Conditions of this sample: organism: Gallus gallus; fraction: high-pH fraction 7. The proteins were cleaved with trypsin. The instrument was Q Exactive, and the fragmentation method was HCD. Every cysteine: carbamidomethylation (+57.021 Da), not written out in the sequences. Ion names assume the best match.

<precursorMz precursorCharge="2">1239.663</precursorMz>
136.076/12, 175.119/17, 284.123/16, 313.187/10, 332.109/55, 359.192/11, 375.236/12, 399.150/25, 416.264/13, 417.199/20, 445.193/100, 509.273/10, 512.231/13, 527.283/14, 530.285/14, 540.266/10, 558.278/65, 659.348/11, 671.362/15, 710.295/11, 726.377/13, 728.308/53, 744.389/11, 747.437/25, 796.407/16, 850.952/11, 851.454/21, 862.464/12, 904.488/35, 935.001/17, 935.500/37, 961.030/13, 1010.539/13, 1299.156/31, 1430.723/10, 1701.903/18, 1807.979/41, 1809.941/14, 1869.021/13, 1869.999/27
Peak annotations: y1 (175.119) | y3 (416.264) | y5 (659.348) | y6 (796.407) | y8 (1010.539) | y16 (1807.979) | y16(2+) (904.488) | y17(2+) (961.030) | b3 (332.109) | b4 (445.193) | b5 (558.278) | b6 (671.362) | b5-H2O (540.266) | a4 (417.199) | a5 (530.285)
Potential peptides:
1) DTDLILPINSSLSVTLHQDQLR 90%
Modifications: none
Monoisotopic mass: 2477.3126 Da
Share of listed intensity explained: 50%
Backbone bonds with an ion: 9 of 21
Neutral mass: 2477.311 Da